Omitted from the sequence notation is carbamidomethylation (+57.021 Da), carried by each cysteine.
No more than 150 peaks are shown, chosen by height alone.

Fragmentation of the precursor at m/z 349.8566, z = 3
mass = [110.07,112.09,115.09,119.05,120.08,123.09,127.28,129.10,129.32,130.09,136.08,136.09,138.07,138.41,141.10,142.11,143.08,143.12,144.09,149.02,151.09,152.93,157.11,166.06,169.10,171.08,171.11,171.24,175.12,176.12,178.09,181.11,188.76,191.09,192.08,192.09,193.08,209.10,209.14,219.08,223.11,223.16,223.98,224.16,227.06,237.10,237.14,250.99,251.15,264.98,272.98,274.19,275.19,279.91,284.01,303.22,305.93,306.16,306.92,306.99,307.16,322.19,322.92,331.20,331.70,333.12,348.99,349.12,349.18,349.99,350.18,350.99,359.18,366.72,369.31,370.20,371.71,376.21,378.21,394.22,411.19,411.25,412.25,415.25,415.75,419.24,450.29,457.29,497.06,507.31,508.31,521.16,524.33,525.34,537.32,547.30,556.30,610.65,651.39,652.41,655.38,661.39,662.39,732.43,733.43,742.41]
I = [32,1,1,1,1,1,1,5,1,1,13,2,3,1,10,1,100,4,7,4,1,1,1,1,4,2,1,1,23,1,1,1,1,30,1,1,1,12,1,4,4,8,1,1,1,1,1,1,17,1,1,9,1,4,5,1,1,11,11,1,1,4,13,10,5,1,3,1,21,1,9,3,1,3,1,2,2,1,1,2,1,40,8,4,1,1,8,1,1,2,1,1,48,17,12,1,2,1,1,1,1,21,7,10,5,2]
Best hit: SMPAHLHVR
Est. probability: 99%
Close rivals: none in contention
Modified residues: none
Monoisotopic mass: 1046.5444 Da
Precursor error: +3.4 ppm
Protein match: Leucine-rich repeat and immunoglobulin-like domain-containing nogo receptor-interacting protein 1 (LINGO1, Q96FE5)
Organism: Homo sapiens
Stretches of unproven order: S1-M2
Annotated peaks: 110.07 -> imm H | 112.09 -> imm R-NH3 | 141.10 -> int. PA-CO | 142.11 -> int. PA-CO iso1 | 157.11 -> y1-H2O+ | 169.10 -> int. PA | 175.12 -> y1+ | 176.12 -> y1+ iso1 | 181.11 -> int. AH-CO | 191.09 -> a2+ | 192.09 -> a2+ iso1 | 209.10 -> int. AH | 209.14 -> int. HV-CO | 219.08 -> b2+ | 223.16 -> int. HL-CO | 224.16 -> int. HL-CO iso1 | 237.14 -> int. HV | 251.15 -> int. HL | 274.19 -> y2+ | 275.19 -> y2+ iso1 | 306.16 -> int. PAH | 307.16 -> int. PAH iso1 | 322.19 -> int. AHL | 331.20 -> y5++ | 331.70 -> y5++ iso1 | 366.72 -> y6++ | 394.22 -> y3-NH3+ | 411.25 -> y3+ | 412.25 -> y3+ iso1 | 415.25 -> y7++ | 415.75 -> y7++ iso1 | 419.24 -> int. PAHL | 507.31 -> y4-NH3+ | 508.31 -> y4-NH3+ iso1 | 524.33 -> y4+ | 525.34 -> y4+ iso1 | 556.30 -> int. PAHLH | 661.39 -> y5+ | 662.39 -> y5+ iso1 | 732.43 -> y6+ | 733.43 -> y6+ iso1

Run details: The sample was sourced from Homo sapiens. These are HCD spectra.